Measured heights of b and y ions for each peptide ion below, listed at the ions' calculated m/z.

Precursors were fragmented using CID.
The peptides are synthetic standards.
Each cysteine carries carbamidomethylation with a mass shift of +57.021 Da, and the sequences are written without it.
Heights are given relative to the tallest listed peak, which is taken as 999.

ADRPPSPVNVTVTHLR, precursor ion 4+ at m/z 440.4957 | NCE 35
142.425	3	y3(3+)
144.605	1	y2(2+)
172.090	1	b3(2+)
175.119	15	y1
176.108	1	y4(3+)
187.071	60	b2
209.131	3	y5(3+)
213.135	20	y3(2+)
220.616	7	b4(2+)
263.658	60	y4(2+)
269.143	42	b5(2+)
288.203	28	y2
312.659	396	b6(2+)
313.851	61	y8(3+)
343.172	46	b3
361.185	89	b7(2+)
363.716	128	y6(2+)
379.224	938	y10(3+)
408.235	23	y11(3+)
410.719	285	b8(2+)
413.251	116	y7(2+)
425.262	74	y3
467.741	42	b9(2+)
470.272	709	y8(2+)
491.260	11	b14(3+)
517.275	45	b10(2+)
519.806	215	y9(2+)
524.970	329	y14(3+)
526.310	121	y4
537.278	17	b5
563.313	187	y15(3+)
567.799	56	b11(2+)
568.333	999	y10(2+)
611.849	58	y11(2+)
617.333	19	b12(2+)
624.310	260	b6
625.378	140	y5
660.375	9	y12(2+)
721.363	1	b7
726.426	76	y6
820.431	5	b8
825.494	7	y7
934.474	1	b9
939.537	2	y8
1233.659	1	b12

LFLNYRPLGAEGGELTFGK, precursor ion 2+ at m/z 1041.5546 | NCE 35
351.203	195	y3
374.244	34	b3
452.250	294	y4
469.235	16	y9(2+)
488.287	38	b4
533.264	22	y11(2+)
565.334	212	y5
573.327	7	b10(2+)
589.806	13	y12(2+)
638.333	29	y13(2+)
651.350	94	b5
666.359	20	b12(2+)
694.377	134	y6
716.383	57	y14(2+)
751.398	103	y7
759.391	138	b14(2+)
797.915	84	y15(2+)
807.451	881	b6
808.420	641	y8
815.933	63	b15(2+)
854.936	256	y16(2+)
866.457	145	b16(2+)
904.504	62	b7
911.478	552	y17(2+)
937.463	222	y9
939.991	91	b17(2+)
968.502	170	b18(2+)
985.013	131	y18(2+)
1017.588	462	b8
1065.521	264	y11
1074.609	230	b9
1145.647	322	b10
1178.605	83	y12
1274.689	999	b11
1275.658	943	y13
1331.711	205	b12
1388.732	188	b13
1431.759	175	y14
1517.775	829	b14
1594.822	134	y15
1630.859	661	b15
1708.865	95	y16
1731.906	505	b16
1821.949	28	y17
1878.975	403	b17
1935.996	110	b18

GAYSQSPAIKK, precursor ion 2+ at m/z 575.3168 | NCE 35
275.208	191	y2
292.129	93	b3
322.211	4	y6(2+)
379.161	151	b4
386.240	13	y7(2+)
388.292	53	y3
429.756	262	y8(2+)
459.329	32	y4
502.264	181	b10(2+)
507.220	46	b5
511.287	999	y9(2+)
546.806	83	y10(2+)
556.382	406	y5
594.252	51	b6
643.414	619	y6
691.305	8	b7
762.342	28	b8
771.472	264	y7
858.504	578	y8
875.426	239	b9
1003.521	44	b10
1021.568	104	y9

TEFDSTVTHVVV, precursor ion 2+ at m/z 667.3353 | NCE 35
217.155	25	y2
231.098	66	b2
316.223	4	y3
327.203	1	y6(2+)
378.166	23	b3
421.243	1	y8(2+)
453.282	16	y4
478.756	1	y9(2+)
493.193	47	b4
509.727	97	b9(2+)
552.290	25	y10(2+)
554.330	47	y5
559.262	511	b10(2+)
580.225	16	b5
608.796	999	b11(2+)
616.812	3	y11(2+)
653.398	22	y6
681.273	6	b6
754.446	20	y7
780.341	14	b7
841.478	32	y8
881.389	7	b8
956.505	35	y9
1018.448	44	b9
1103.573	103	y10
1117.516	233	b10
1216.584	38	b11
1232.616	1	y11